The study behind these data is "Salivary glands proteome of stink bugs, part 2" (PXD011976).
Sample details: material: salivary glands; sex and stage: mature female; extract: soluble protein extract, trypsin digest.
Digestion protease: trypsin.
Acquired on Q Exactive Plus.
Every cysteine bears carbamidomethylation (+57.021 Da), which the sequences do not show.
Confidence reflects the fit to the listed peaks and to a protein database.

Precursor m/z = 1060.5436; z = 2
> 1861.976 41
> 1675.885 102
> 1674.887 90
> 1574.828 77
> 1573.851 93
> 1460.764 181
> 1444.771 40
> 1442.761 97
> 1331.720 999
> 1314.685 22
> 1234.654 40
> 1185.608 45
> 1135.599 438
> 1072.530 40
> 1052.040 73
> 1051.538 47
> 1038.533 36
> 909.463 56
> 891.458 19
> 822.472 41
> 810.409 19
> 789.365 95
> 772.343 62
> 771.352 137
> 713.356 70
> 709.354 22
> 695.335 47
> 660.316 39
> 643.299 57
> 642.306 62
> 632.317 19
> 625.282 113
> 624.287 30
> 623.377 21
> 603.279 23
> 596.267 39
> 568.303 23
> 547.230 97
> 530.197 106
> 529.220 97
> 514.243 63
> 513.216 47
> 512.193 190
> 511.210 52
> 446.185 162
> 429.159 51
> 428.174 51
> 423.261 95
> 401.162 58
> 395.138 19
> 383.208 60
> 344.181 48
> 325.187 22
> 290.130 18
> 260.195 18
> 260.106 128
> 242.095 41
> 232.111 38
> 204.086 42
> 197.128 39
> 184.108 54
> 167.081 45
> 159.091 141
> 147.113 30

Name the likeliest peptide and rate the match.
QMWTLEPVPSEAQTVYLK - 0.99

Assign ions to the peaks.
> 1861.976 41 [unassigned]
> 1675.885 102 [y15 isotope]
> 1674.887 90 [y15]
> 1574.828 77 [unassigned]
> 1573.851 93 [y14]
> 1460.764 181 [y13]
> 1444.771 40 [unassigned]
> 1442.761 97 [y13-H2O]
> 1331.720 999 [y12]
> 1314.685 22 [y12-NH3]
> 1234.654 40 [y11]
> 1185.608 45 [unassigned]
> 1135.599 438 [y10]
> 1072.530 40 [unassigned]
> 1052.040 73 [precursor-H2O++ isotope]
> 1051.538 47 [precursor-H2O++]
> 1038.533 36 [unassigned]
> 909.463 56 [unassigned]
> 891.458 19 [unassigned]
> 822.472 41 [y7]
> 810.409 19 [unassigned]
> 789.365 95 [b6]
> 772.343 62 [unassigned]
> 771.352 137 [b6-H2O]
> 713.356 70 [unassigned]
> 709.354 22 [unassigned]
> 695.335 47 [unassigned]
> 660.316 39 [b5]
> 643.299 57 [unassigned]
> 642.306 62 [b5-H2O]
> 632.317 19 [unassigned]
> 625.282 113 [unassigned]
> 624.287 30 [unassigned]
> 623.377 21 [y5]
> 603.279 23 [unassigned]
> 596.267 39 [unassigned]
> 568.303 23 [y10++]
> 547.230 97 [b4]
> 530.197 106 [unassigned]
> 529.220 97 [b4-H2O]
> 514.243 63 [unassigned]
> 513.216 47 [unassigned]
> 512.193 190 [unassigned]
> 511.210 52 [unassigned]
> 446.185 162 [b3]
> 429.159 51 [b3-NH3]
> 428.174 51 [b3-H2O]
> 423.261 95 [y3]
> 401.162 58 [unassigned]
> 395.138 19 [unassigned]
> 383.208 60 [unassigned]
> 344.181 48 [int. TLE]
> 325.187 22 [unassigned]
> 290.130 18 [unassigned]
> 260.195 18 [y2]
> 260.106 128 [b2]
> 242.095 41 [b2-H2O]
> 232.111 38 [a2]
> 204.086 42 [unassigned]
> 197.128 39 [int. PV]
> 184.108 54 [unassigned]
> 167.081 45 [unassigned]
> 159.091 141 [imm W]
> 147.113 30 [y1]

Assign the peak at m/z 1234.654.
m/z 1234.654 = y11; the last 11 residues (VPSEAQTVYLK), charge 1+.

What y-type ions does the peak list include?
y1, y2, y3, y5, y7, y10, y11, y12, y13, y14 and y15.

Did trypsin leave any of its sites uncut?
None present.